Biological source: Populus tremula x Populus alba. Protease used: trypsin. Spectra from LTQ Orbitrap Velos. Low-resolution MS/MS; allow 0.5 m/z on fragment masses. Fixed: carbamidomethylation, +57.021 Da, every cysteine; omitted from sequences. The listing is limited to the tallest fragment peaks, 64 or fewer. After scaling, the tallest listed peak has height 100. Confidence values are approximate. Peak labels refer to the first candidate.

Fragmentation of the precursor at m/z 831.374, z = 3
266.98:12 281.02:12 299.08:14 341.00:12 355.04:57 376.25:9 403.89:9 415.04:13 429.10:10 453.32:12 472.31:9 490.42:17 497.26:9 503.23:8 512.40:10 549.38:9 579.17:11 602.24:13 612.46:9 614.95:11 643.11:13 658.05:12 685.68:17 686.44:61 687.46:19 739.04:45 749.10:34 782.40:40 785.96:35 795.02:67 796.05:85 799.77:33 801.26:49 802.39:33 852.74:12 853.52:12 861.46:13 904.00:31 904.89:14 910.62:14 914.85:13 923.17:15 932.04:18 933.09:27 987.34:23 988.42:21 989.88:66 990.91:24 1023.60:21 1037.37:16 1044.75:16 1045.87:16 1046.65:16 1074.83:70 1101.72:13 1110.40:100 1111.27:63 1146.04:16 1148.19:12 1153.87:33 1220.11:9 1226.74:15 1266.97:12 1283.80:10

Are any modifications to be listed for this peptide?
Modifications to report: none.

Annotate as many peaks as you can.
490.42: y4 | 686.44: y6 | 801.26: y7 | 739.04: y13++ | 852.74: y15++ | 932.04: y17++ | 989.88: y18++ | 1074.83: y20++ | 1110.40: y21++ | 1153.87: y22++ | 904.00: b17++ | 472.31: y4-H2O | 497.26: b5-H2O | 602.24: a6 | 1045.87: y19++ or b20++ | 687.46: y6 13C | 802.39: y7 13C

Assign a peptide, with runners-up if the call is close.
- WSAGLDSADISKDDDDDPVSVER	secure

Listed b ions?
b17.